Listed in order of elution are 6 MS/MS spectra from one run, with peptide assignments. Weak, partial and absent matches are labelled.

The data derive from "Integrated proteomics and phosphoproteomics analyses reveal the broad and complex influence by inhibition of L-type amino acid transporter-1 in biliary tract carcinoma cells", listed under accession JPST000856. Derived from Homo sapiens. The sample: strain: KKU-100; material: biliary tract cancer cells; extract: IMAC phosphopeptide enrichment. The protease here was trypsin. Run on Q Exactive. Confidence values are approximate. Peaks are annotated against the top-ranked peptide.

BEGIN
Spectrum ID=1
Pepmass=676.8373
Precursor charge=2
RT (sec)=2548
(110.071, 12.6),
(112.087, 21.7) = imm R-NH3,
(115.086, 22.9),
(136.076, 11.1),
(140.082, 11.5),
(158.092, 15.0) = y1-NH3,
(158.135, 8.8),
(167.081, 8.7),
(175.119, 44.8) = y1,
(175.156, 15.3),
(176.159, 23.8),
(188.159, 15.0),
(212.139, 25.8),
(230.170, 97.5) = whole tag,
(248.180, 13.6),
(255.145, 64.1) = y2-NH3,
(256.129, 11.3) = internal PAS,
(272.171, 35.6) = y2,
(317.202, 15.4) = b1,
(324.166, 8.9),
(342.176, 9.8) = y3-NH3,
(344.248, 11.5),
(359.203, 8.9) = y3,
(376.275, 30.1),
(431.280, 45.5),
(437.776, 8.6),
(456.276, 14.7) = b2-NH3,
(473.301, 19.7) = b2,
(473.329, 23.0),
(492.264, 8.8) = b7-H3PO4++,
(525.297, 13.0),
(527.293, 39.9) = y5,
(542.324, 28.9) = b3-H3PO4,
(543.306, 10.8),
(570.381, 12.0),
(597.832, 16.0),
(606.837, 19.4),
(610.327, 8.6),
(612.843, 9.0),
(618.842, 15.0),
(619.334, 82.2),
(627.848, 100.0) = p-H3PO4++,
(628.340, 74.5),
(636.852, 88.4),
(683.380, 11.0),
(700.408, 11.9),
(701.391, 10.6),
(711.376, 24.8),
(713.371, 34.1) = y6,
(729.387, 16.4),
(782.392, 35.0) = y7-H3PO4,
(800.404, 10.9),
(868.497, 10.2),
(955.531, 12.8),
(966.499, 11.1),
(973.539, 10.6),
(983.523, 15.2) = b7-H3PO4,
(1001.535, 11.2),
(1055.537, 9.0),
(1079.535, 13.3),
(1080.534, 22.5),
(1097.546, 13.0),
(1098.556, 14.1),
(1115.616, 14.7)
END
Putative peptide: [TMT6plex]-SRS[Phospho]WPASPR
Probability correct: 0.99
Formula: C53[13C]4H91N17[15N]O18P

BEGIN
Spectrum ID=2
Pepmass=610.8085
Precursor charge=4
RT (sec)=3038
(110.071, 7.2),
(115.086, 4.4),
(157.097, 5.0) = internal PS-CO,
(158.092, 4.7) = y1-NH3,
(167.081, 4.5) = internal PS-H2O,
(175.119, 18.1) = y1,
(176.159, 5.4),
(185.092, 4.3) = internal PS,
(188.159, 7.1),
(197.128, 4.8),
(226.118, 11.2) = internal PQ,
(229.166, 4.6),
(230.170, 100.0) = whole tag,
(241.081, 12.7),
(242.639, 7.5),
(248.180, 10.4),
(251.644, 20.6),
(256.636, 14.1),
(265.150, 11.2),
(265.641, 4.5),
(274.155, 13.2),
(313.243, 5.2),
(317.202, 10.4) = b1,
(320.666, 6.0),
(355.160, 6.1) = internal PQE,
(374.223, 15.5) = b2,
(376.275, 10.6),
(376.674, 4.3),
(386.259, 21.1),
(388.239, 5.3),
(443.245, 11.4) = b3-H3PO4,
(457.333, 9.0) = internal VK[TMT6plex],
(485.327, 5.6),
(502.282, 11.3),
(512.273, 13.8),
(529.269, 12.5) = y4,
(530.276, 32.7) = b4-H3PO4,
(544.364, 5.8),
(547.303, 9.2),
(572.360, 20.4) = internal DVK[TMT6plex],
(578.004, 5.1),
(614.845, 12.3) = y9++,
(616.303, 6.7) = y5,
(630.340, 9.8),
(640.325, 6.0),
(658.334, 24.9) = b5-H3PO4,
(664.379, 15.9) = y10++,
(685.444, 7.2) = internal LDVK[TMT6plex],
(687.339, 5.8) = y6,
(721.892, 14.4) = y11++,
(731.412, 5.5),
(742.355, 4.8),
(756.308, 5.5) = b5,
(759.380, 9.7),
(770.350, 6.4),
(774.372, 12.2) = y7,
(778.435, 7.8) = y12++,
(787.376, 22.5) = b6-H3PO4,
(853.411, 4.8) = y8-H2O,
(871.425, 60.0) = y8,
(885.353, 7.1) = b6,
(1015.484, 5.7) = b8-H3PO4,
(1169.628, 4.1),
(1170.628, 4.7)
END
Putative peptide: [TMT6plex]-SGS[Phospho]SQELDVK[TMT6plex]PSASPQER
Probability correct: 0.75
Could also be: [TMT6plex]-SGSS[Phospho]QELDVK[TMT6plex]PSASPQER, 0.25
Too few site-determining ions to place the modification firmly.

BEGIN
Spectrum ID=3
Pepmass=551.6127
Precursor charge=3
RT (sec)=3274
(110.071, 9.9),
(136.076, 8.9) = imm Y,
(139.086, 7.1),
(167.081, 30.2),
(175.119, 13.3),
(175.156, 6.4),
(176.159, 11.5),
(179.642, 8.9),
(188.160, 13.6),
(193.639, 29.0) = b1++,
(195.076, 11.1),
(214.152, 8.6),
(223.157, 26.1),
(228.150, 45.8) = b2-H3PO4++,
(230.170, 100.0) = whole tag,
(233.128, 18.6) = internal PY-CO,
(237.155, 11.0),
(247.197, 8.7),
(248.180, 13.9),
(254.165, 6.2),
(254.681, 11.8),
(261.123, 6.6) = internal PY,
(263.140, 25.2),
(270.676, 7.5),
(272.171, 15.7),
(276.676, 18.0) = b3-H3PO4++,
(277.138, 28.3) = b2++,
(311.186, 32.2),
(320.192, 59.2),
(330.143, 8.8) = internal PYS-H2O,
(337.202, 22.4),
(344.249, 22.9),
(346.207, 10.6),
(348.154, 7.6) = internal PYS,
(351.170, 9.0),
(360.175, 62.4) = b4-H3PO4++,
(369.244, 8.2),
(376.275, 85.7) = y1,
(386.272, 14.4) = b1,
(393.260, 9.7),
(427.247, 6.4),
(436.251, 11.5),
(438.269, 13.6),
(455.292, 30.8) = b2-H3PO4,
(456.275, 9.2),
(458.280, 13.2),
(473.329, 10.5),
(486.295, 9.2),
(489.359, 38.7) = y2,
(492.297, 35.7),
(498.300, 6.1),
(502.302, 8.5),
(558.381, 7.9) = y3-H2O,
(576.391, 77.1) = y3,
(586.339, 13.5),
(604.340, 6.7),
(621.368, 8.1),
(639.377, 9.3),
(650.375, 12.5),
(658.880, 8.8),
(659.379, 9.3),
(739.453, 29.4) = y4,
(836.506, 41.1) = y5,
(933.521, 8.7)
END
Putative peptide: [TMT6plex]-RS[Phospho]PS[Phospho]PYSLK[TMT6plex]
Probability correct: 0.99
Formula: C62[13C]8H117N15[15N]2O24P2 | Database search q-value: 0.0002

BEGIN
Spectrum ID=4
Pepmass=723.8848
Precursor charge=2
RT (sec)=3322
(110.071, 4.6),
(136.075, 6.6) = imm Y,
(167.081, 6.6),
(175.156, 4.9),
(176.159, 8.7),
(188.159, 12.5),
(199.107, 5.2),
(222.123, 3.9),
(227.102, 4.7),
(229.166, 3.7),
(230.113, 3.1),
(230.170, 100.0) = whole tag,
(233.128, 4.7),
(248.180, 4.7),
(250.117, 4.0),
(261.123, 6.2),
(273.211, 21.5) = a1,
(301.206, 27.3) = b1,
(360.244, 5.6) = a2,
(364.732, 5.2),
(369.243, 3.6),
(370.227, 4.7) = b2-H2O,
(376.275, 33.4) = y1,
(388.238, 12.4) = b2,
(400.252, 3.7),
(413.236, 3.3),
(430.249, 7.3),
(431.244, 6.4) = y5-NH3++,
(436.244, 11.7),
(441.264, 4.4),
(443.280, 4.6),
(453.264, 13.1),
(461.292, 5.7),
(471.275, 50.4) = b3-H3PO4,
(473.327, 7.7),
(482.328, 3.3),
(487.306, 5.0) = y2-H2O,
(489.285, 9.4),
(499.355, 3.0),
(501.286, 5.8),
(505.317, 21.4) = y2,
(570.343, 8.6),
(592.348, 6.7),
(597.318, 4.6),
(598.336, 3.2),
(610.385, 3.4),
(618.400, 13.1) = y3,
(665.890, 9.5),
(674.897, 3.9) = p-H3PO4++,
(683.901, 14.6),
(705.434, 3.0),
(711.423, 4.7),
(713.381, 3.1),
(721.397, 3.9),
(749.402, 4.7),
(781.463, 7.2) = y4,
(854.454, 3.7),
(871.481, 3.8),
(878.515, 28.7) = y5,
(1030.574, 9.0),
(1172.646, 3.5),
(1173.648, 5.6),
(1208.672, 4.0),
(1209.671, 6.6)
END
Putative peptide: [TMT6plex]-AST[Phospho]PYIEK[TMT6plex]
Probability correct: 0.98
Formula: C57[13C]8H106N11[15N]2O21P | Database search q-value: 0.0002

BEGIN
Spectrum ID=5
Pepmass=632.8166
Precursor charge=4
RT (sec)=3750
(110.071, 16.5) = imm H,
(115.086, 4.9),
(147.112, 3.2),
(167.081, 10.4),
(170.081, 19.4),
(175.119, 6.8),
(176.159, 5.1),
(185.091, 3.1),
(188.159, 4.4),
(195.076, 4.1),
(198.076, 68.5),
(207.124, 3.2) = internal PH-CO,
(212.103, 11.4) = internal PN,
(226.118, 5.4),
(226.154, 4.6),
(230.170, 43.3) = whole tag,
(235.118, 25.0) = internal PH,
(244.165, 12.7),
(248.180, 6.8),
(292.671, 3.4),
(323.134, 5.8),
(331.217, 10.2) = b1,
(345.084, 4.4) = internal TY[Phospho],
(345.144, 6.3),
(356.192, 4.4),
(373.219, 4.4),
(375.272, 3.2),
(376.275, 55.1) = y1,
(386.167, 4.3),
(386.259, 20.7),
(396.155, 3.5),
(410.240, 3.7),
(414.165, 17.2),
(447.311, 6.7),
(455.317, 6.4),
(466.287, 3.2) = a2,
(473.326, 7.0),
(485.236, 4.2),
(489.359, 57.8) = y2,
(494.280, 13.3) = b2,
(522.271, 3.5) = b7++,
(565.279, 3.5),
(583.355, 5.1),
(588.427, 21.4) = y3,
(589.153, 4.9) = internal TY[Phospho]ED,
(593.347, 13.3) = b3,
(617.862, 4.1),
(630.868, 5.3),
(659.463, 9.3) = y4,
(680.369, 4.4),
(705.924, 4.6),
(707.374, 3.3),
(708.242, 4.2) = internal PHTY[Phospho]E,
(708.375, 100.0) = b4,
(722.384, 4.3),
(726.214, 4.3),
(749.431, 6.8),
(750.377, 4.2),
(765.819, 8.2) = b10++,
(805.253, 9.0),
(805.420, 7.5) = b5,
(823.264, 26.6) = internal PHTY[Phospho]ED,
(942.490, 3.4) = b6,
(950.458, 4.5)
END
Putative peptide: [TMT6plex]-TYVDPHTY[Phospho]EDPNQAVLK[TMT6plex]
Probability correct: 0.90
Could also be: [TMT6plex]-TYVDPHT[Phospho]YEDPNQAVLK[TMT6plex], 0.10
Too few site-determining ions to place the modification firmly.
Formula: C105[13C]8H173N24[15N]2O37P | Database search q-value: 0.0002

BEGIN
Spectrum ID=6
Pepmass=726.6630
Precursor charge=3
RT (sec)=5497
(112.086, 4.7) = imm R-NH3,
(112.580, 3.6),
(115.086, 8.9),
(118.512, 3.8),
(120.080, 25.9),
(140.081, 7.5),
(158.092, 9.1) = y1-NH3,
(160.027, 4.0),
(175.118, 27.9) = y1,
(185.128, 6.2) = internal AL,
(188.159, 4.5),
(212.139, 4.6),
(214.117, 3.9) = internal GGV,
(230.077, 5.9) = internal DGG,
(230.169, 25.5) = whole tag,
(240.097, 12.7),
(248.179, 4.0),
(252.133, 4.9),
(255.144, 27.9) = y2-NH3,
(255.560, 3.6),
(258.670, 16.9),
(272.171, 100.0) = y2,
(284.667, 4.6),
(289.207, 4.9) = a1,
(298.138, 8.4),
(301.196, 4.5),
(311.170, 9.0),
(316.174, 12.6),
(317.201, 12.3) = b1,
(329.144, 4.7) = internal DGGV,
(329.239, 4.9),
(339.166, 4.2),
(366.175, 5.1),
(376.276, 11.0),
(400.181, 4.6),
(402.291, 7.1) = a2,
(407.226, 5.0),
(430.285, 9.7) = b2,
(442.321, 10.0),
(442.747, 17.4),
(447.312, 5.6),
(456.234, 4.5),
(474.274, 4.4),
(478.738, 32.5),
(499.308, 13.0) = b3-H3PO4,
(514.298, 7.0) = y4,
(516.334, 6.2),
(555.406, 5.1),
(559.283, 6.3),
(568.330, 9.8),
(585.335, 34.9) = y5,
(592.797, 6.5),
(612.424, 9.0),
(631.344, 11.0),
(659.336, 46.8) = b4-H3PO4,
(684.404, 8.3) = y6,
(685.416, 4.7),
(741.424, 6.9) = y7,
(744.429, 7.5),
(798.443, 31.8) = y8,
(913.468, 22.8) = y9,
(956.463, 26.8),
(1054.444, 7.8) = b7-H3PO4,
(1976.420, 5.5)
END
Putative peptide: [TMT6plex]-SLS[Phospho]C[Carbamidomethyl]LS[Phospho]DLDGGVALEPR
Probability correct: 0.99
Formula: C82[13C]4H147N22[15N]O36P2S | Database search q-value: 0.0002